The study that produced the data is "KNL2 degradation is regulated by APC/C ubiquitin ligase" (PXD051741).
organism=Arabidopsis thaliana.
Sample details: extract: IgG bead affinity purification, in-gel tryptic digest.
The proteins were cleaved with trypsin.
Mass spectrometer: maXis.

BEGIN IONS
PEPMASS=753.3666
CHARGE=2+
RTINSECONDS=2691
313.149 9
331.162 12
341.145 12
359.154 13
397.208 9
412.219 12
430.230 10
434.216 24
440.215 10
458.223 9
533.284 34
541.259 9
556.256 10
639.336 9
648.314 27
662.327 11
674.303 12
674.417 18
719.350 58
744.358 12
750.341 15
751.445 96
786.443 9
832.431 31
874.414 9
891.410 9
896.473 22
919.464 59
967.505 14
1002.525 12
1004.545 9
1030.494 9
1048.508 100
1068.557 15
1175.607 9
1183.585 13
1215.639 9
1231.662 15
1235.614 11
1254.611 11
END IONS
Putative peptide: VGDSVESLADVC[Carbamidomethyl]VR 99%
Mods: carbamidomethylation on C12; Elemental formula: C61H104N18O24S; Error: -0.3 ppm; Observed mass: 1504.719 Da
Peak annotations: 331.162 = a4 | 341.145 = b4-H2O | 359.154 = b4 | 430.230 = a5 | 434.216 = y3 | 440.215 = b5-H2O | 458.223 = b5 | 533.284 = y4 | 648.314 = y5 | 674.303 = b7 | 719.350 = y6 | 744.358 = precursor-H2O++ | 832.431 = y7 | 919.464 = y8 | 1030.494 = y9-H2O | 1048.508 = y9